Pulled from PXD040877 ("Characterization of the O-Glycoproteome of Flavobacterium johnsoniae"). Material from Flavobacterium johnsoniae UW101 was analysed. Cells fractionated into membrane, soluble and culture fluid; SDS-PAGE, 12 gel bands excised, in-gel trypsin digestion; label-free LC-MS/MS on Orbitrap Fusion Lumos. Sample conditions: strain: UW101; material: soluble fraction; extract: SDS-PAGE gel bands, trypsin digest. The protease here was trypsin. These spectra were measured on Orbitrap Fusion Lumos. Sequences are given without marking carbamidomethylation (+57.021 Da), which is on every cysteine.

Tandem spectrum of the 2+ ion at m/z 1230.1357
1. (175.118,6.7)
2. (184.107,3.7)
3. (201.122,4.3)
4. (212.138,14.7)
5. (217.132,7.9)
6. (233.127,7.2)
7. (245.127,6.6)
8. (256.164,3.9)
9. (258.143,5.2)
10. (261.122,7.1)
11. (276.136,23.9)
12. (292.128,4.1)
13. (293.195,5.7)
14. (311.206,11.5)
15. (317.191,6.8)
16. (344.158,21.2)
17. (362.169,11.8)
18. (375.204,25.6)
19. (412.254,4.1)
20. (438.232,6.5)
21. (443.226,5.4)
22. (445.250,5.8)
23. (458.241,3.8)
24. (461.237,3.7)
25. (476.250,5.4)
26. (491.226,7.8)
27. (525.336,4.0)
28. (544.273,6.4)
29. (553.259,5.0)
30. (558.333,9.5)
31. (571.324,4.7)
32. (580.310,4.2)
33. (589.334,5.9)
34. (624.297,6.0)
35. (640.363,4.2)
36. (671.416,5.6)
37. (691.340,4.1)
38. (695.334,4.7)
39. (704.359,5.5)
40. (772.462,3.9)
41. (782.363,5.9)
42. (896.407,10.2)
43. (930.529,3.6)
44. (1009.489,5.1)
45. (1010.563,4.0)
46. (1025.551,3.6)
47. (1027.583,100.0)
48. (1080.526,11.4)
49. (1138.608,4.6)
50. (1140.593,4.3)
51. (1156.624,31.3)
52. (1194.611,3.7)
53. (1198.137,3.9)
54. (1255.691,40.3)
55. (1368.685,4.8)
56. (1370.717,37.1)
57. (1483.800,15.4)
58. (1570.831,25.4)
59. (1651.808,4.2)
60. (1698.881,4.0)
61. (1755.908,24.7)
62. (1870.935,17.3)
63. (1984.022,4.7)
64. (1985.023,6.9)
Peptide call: M[+15.9949]KVTIDGQSIDVEPGTTILQAAR, near certain, 99%
Mods: oxidation on M1; Precursor error: -6.9 ppm; Bonds covered: 19 of 22; Protein match: NADH dehydrogenase subunit G (nuoG, A5FKK1); Protein positions: 1-23; Neutral mass: 2458.257 Da; Residues whose order the peaks leave open: M1-K2, G15-T16
Annotation: y(1) 175.118; int. VT 201.122; b(2)-CH4SO 212.138; b(2) 276.136; b(3)-CH4SO 311.206; y(3) 317.191; b(3) 375.204; b(4)-CH4SO 412.254; y(4) 445.250; b(4)-H2O 458.241; b(4) 476.250; b(5)-CH4SO 525.336; y(5) 558.333; b(5)-H2O 571.324; b(5) 589.334; b(6)-CH4SO 640.363; y(6) 671.416; b(6) 704.359; y(7) 772.462; y(9) 930.529; y(10)-NH3 1010.563; b(10)-CH4SO 1025.551; y(10) 1027.583; y(11)-H2O 1138.608; y(11) 1156.624; precursor-CH4SO++ 1198.137; y(12) 1255.691; b(13)-CH4SO 1368.685; y(13) 1370.717; y(14) 1483.800; y(15) 1570.831; y(16) 1698.881; y(17) 1755.908; y(18) 1870.935; y(19) 1984.022; y(19) isotope 1985.023